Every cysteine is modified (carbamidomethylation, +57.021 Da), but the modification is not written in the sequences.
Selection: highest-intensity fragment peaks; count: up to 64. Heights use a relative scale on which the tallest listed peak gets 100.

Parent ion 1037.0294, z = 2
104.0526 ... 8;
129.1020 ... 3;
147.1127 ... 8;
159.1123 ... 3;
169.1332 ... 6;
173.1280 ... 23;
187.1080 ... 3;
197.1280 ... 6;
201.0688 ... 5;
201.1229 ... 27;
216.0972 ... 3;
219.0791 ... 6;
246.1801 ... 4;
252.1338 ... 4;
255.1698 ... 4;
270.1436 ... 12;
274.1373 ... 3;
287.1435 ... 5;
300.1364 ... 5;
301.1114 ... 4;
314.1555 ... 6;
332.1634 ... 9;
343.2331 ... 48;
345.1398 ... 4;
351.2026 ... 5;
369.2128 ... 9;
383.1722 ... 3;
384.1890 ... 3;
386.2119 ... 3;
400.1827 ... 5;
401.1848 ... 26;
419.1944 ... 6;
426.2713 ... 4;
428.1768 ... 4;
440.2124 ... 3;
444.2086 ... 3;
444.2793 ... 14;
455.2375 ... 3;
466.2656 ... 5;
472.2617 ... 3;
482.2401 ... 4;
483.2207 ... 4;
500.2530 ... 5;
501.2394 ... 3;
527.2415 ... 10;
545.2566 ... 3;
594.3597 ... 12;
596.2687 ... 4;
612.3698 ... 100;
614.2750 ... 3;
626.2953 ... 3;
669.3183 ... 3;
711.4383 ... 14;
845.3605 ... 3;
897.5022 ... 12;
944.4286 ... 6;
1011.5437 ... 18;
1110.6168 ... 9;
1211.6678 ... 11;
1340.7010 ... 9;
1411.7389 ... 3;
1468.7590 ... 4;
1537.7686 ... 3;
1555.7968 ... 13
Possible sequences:
  SLMSVSGAETVNGEVPATPVK (prob. 0.99)
Modifications: none
Intensity explained: 85%
Bond coverage: 17 of 20
Identified fragments:
| m/z | ion |
|---|---|
| 612.3698 | y_6 |
| 343.2331 | y_3 |
| 201.1229 | b_2 |
| 401.1848 | b_4-H2O |
| 173.1280 | a_2 |
| 1011.5437 | y_10 |
| 444.2793 | y_4 |
| 711.4383 | y_7 |
| 1555.7968 | y_16 |
| 594.3597 | y_6-H2O |
| 270.1436 | int. PAT |
| 897.5022 | y_9 |
| 1211.6678 | y_12 |
| 332.1634 | b_3 |
| 369.2128 | int. VPAT |
| 1340.7010 | y_13 |
| 1110.6168 | y_11 |
| 104.0526 | imm(M) |
| 147.1127 | y_1 |
| 419.1944 | b_4 |
| 314.1555 | b_3-H2O |
| 219.0791 | int. MS |
| 169.1332 | int. VP-CO |
| 197.1280 | int. VP |
| 500.2530 | b_5-H2O |
| 400.1827 | int. VNGE |
| 201.0688 | int. MS-H2O |
| 466.2656 | int. PATPV |
| 301.1114 | int. NGE |
| 426.2713 | y_4-H2O |
| 1468.7590 | y_15 |
| 345.1398 | int. SGAE |
| 252.1338 | int. PAT-H2O |
| 246.1801 | y_2 |
| 1411.7389 | y_14 |
| 129.1020 | y_1-H2O |
| 216.0972 | int. SGA |
| 1537.7686 | y_16-H2O |
| 187.1080 | int. SV |
| 444.2086 | int. ETVN |
| 159.1123 | int. SV-CO |
| 274.1373 | int. SVS |

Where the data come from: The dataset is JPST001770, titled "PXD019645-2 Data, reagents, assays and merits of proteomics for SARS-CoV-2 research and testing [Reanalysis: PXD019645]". The digesting enzyme was trypsin. Mass spectrometer: Orbitrap Fusion Lumos.